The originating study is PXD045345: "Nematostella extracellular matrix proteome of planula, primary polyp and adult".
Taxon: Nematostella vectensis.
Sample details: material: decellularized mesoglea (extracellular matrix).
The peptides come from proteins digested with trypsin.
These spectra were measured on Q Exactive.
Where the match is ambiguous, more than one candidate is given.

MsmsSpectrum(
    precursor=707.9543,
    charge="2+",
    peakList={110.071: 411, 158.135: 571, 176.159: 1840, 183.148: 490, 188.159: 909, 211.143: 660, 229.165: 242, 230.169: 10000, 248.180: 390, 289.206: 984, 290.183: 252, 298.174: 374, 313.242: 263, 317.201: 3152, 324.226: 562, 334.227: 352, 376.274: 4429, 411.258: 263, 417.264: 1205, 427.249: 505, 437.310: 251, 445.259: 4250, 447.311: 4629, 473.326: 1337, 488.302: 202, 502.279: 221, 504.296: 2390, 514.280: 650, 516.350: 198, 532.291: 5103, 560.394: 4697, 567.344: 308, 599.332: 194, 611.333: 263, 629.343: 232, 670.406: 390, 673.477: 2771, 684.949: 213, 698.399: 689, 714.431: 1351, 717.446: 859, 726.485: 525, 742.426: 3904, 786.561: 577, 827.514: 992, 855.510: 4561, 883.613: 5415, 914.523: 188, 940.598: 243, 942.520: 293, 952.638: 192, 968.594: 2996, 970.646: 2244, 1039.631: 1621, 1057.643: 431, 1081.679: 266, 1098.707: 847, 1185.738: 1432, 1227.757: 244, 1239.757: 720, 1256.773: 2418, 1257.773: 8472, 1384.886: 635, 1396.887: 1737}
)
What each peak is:
  376.274 y1
  447.311 y2
  560.394 y3
  673.477 y4
  786.561 y5
  883.613 y6
  970.646 y7
  1098.707 y8
  317.201 b1
  445.259 b2
  532.291 b3
  629.343 b4
  742.426 b5
  855.510 b6
  968.594 b7
  1039.631 b8
  952.638 y7-H2O
  1081.679 y8-NH3
  427.249 b2-H2O
  514.280 b3-H2O
  611.333 b4-H2O
  289.206 a1
  417.264 a2
  504.296 a3
  714.431 a5
  827.514 a6
  940.598 a7
  183.148 int. PI-CO
  211.143 int. PI
  298.174 int. SPI
  324.226 int. PII
  411.258 int. SPII
  437.310 int. PIIL
  230.169 intact tag
Proposed peptide: [TMT6plex]-SQSPIILAK[TMT6plex]
Conf.: 99%
Formula: C59[13C]8H117N13[15N]2O17
Calculated mass: 1413.8961 Da
Intensity explained: 73%
Bonds covered: 8 of 8
From protein: Uncharacterized protein (NEMVEDRAFT_v1g238452, A7RI49)
Species: Nematostella vectensis
Measured neutral mass: 1413.894 Da
Order not fixed by the main ion series: none